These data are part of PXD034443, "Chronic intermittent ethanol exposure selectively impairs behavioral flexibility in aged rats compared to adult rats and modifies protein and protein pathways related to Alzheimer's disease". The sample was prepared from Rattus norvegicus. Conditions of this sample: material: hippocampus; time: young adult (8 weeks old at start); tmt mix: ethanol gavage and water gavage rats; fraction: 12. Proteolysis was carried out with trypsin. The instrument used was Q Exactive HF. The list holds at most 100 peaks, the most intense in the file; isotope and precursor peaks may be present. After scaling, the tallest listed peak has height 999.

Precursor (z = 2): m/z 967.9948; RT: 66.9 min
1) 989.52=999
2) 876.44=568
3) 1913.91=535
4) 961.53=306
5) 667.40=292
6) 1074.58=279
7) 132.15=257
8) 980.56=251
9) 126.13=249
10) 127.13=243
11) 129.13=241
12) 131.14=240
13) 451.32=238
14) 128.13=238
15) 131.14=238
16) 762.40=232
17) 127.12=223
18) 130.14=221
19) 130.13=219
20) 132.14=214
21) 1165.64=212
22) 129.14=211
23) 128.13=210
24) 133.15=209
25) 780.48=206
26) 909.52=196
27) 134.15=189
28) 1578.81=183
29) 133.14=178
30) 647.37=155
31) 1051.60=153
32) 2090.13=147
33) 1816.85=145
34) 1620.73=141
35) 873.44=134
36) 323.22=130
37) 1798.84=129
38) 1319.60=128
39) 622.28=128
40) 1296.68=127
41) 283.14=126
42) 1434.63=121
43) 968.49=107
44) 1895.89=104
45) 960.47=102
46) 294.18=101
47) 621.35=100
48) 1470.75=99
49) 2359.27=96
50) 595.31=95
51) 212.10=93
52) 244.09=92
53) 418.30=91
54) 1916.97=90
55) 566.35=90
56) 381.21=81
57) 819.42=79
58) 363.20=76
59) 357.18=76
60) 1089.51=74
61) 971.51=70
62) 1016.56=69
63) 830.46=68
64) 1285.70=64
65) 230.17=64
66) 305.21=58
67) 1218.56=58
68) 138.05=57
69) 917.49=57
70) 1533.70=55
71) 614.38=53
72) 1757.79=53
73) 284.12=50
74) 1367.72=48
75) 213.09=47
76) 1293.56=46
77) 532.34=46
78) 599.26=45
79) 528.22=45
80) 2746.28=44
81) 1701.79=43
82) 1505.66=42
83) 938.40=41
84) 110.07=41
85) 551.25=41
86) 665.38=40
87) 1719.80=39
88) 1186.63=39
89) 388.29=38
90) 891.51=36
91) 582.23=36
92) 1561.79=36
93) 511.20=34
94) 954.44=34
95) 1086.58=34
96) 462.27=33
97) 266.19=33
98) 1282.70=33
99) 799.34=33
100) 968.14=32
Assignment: QDLPNAMNAAEITDK[+304.2071]
Chance of being right: 99%
PTMs: a TMTpro tag on K15; Chemical formula: C75[13C]7H136N20[15N]2O29S; Monoisotopic mass: 1933.9740 Da; Precursor error: +0.6 ppm; Explained intensity: 47%; Residues whose order the peaks leave open: Q1-D2, P4-N5
Peak annotations: reporter = 126.13 | reporter = 127.12 | reporter = 127.13 | reporter = 128.13 | reporter = 128.13 | reporter = 129.13 | reporter = 129.14 | reporter = 130.13 | reporter = 130.14 | reporter = 131.14 | reporter = 131.14 | reporter = 132.14 | reporter = 132.15 | reporter = 133.14 | reporter = 133.15 | reporter = 134.15 | b2+ = 244.09 | int. PNA = 283.14 | tag ion = 305.21 | b3+ = 357.18 | y1+ = 451.32 | int. PNAMN = 528.22 | b5-NH3+ = 551.25 | y2+ = 566.35 | int. PNAMNA = 599.26 | b6-NH3+ = 622.28 | y3+ = 667.40 | y4+ = 780.48 | y5-H2O+ = 891.51 | y5+ = 909.52 | b9-NH3+ = 938.40 | y6+ = 980.56 | y7+ = 1051.60 | y8+ = 1165.64 | y9+ = 1296.68 | y10+ = 1367.72 | y12-NH3+ = 1561.79 | y12+ = 1578.81